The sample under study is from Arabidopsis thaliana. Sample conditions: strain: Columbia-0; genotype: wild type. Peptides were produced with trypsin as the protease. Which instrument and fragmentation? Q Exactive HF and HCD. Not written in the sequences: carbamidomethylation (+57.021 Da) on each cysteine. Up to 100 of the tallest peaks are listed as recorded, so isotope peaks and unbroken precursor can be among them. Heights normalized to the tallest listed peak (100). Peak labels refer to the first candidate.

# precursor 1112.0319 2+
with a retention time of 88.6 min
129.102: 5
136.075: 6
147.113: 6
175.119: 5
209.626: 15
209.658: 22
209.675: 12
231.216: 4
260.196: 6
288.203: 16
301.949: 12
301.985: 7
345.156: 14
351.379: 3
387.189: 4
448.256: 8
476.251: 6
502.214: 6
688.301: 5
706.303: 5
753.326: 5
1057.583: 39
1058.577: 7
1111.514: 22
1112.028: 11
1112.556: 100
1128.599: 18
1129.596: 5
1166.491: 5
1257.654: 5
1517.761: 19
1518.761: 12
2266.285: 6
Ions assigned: y1-H2O (129.102), imm. Y (136.075), y1 (147.113), y2 (260.196), b4-H2O (345.156), int TGID (387.189), a5 (448.256), b5 (476.251), b7-H2O (688.301), b7 (706.303), y9 (1057.583), y9 M+1 (1058.577), precursor^2 (1112.028), y10 (1128.599), y10 M+1 (1129.596), b11 (1166.491), y11 (1257.654), y13 (1517.761), y13 M+1 (1518.761)
Top candidate: GFTGIDDPYEAPVNCEVVLK
P(correct): 0.90
Modifications: only the fixed ones; Chemical formula: C99H151N23O33S; Error: -3.3 ppm; Share of listed intensity explained: 44%; Cleavages seen: 7 of 19; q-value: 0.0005; Protein: Adenylyl-sulfate kinase 2, chloroplastic (APK2, O49196); Position in protein: 245-264; Protein's organism: Arabidopsis thaliana; Precursor neutral mass: 2222.049 Da